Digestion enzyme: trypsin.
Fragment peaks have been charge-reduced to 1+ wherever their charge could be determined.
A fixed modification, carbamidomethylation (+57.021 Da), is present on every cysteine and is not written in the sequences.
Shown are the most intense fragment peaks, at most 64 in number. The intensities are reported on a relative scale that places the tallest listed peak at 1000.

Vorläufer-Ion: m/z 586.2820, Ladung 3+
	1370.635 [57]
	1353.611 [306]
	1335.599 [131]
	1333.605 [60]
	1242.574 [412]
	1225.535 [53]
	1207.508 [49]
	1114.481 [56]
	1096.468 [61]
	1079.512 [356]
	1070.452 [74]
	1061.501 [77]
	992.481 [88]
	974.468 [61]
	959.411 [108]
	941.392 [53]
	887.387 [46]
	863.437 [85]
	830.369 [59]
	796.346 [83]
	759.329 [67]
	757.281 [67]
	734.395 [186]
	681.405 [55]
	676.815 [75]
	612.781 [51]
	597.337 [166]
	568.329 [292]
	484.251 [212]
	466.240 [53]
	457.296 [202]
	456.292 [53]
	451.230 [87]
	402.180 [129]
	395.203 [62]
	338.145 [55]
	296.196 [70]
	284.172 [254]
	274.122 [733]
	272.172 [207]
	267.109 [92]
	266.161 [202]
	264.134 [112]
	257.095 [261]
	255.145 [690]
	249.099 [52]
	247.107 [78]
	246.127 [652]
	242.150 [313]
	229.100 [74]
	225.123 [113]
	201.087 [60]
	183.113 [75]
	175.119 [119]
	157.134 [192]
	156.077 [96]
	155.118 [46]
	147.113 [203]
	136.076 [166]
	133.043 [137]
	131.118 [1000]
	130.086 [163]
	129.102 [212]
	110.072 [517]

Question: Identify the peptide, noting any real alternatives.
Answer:
1. LCLQYSEEHLAEHK [0.99]

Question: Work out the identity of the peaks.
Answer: imm(H) at 110.072, y1-H2O at 129.102, y1-NH3 at 130.086, imm(C(cam)) at 133.043, imm(Y) at 136.076, y1 at 147.113, internal AE at 201.087, internal LQ at 242.150, a2 at 246.127, internal EH-H2O at 249.099, y2-H2O at 266.161, internal EH at 267.109, b2 at 274.122, y2 at 284.172, internal AEH at 338.145, y3-H2O at 395.203, internal CLQ at 402.180, internal EHLA at 451.230, y4-H2O at 466.240, y4 at 484.251, y5 at 597.337, y10-H2O++ at 612.781, y11-H2O++ at 676.815, y6 at 734.395, y7 at 863.437, y8-H2O at 974.468, y8 at 992.481, y9-H2O at 1061.501, y9 at 1079.512, y10 at 1242.574, y11-NH3 at 1353.611, y11 at 1370.635

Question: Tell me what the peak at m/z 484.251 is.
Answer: The signal at m/z 484.251 is annotated y4: the last 4 residues (AEHK), charge 1+.

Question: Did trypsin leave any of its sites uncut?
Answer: No, none.